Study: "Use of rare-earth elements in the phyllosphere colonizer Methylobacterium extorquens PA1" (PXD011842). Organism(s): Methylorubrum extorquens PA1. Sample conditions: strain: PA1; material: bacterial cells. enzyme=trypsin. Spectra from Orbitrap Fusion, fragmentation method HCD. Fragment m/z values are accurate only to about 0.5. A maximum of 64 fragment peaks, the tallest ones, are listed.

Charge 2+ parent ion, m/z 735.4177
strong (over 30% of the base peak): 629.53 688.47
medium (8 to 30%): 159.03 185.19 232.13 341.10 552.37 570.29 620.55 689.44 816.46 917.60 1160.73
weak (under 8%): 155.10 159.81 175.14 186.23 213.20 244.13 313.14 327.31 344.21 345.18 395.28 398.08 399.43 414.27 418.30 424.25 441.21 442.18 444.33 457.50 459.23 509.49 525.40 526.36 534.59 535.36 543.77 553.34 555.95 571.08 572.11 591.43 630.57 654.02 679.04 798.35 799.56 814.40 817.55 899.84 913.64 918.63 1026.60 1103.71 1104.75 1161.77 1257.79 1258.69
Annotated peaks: 232.13 -> y2, 345.18 -> y3, 688.47 -> y6, 816.46 -> y7, 917.60 -> y8, 459.23 -> y8²⁺, 1103.71 -> y9, 552.37 -> y9²⁺, 1160.73 -> y10, 1257.79 -> y11, 629.53 -> y11²⁺, 213.20 -> b2, 620.55 -> y11-H2O²⁺, 535.36 -> b5-H2O, 185.19 -> a2, 159.03 -> W immonium, 689.44 -> y6 iso1, 817.55 -> y7 iso1, 918.63 -> y8 iso1, 1104.75 -> y9 iso1, 1161.77 -> y10 iso1, 1258.69 -> y11 iso1
Proposed peptide: LVPGWTQPFVIGR, probability 99%
PTMs: none | Molecular formula: C71H108N18O16 | Calculated mass: 1468.8191 Da | Precursor mass error: +1.2 ppm | Explained intensity: 75% | Backbone bonds with an ion: 8 of 12 | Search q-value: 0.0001 | Source protein: Isocitrate dehydrogenase [NADP] (icd, A0A1S1P833) | Position in protein: 120-132 | Stretches of unproven order: L1-V2, P8-V10, G12-R13